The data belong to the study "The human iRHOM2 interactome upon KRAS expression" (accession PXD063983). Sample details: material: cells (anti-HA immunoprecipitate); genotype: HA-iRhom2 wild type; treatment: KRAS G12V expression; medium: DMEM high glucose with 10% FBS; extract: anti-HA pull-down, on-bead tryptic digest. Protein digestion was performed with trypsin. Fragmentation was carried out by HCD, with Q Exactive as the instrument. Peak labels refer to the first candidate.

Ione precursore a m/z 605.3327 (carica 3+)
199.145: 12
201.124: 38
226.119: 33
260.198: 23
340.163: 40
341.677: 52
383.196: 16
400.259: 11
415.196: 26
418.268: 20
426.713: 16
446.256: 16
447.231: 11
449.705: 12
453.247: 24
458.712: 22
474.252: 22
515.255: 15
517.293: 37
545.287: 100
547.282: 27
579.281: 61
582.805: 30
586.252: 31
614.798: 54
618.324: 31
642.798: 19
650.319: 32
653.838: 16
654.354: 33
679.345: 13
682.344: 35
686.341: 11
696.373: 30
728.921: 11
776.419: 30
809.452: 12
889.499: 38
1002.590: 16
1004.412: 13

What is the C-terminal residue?
Lysine [K].

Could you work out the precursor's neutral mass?
1812.976 Da, obtained as 3 × (m/z − 1.00728).

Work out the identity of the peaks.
[(260.198, "y2 +LK"), (474.252, "b4"), (545.287, "b5 +A"), (682.344, "b6 +H"), (341.677, "b6^2"), (415.196, "b7^2 +M(ox)"), (458.712, "b8^2 +S"), (515.255, "b9^2 +L"), (579.281, "b10^2 +Q"), (614.798, "b11^2 +A"), (650.319, "b12^2 +A"), (449.705, "b8-18^2"), (446.256, "a4"), (517.293, "a5"), (654.354, "a6"), (201.124, "internal SL")]

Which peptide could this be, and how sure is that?
RMSVAHM(ox)SLQAAAALLK
Match confidence: 0.99
Could also be: none in contention
Likely interfering peptide: DLKPQNLLIDDKGTIK (3+, m/z 604.35): y4 418.268, b6 696.373, y7 776.419, b7 809.452, y8 889.499, y9 1002.590